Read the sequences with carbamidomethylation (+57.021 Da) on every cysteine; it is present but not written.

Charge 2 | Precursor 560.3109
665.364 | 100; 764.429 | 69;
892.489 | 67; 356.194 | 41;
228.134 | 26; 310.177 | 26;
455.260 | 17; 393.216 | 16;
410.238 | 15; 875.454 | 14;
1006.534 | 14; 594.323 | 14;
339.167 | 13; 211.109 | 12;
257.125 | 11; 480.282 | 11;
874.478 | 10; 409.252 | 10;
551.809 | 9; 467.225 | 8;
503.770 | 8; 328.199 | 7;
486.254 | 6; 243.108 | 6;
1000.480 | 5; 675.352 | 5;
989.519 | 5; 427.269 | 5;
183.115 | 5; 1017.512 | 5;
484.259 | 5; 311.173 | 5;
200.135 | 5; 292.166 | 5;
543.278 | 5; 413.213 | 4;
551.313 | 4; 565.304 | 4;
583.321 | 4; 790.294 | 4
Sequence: LNQVANAVYK (99%)
Modified residues: none
Error: -1.0 ppm
Explained intensity: 81%
Backbone bonds with an ion: 8 of 9
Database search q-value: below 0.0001
Neutral mass: 1118.607 Da
Order not shown by the fragments: Y9-K10
Ion assignments: y6 665.364, y7 764.429, y8 892.489, b3 356.194, b2 228.134, y2 310.177, b4 455.260, y8-NH3 875.454, y9 1006.534, y5 594.323, b3-NH3 339.167, b2-NH3 211.109, internal ANA 257.125, y4 480.282, y3 409.252, y9^2+ 503.770, a3 328.199, internal NQ 243.108, y9-NH3 989.519, a4 427.269, y2-H2O 292.166, internal NQVA 413.213, parent-H2O^2+ 551.313

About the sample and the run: The sample was taken from Sus scrofa domesticus. Recorded for this sample: material: spermatozoa. Peptides were generated by digestion with trypsin. Measurements were performed with TripleTOF 5600 as the instrument.